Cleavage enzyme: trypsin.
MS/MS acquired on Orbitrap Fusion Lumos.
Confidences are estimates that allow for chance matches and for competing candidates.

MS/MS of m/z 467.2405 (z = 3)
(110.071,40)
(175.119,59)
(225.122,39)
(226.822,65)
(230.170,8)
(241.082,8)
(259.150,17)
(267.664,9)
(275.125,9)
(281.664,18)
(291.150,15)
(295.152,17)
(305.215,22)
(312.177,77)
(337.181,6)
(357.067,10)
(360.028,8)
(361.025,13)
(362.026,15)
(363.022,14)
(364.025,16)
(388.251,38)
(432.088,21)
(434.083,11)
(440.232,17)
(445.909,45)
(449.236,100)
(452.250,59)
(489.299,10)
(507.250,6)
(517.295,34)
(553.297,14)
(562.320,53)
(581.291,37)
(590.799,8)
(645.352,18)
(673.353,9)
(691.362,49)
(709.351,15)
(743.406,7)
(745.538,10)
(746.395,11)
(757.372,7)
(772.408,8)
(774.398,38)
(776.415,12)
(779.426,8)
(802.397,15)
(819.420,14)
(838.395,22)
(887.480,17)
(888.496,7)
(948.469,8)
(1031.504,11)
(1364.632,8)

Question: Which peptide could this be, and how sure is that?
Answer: (+304.21)-M(+15.99)EQELHHR (very high)

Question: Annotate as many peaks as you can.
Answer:
ion	m/z
y1 +R	175.119
y2 +H	312.177
y3 +H	449.236
y3(2+)	225.122
y4 +L	562.320
y4(2+)	281.664
y5 +E	691.362
y6 +Q	819.420
y7 +E	948.469
b1 +(+304.21)-M(+15.99)	452.250
b2 +E	581.291
b3 +Q	709.351
b4 +E	838.395
y2-NH3	295.152
y5-H2O	673.353
y5-H2O(2+)	337.181
y6-NH3	802.397
b2-CH4SO	517.295
b3-CH4SO	645.352
b4-CH4SO	774.398
b5-CH4SO	887.480
a2	553.297
p-CH4SO(3+)	445.909
internal-HH	275.125
imm. H	110.071
intact tag	305.215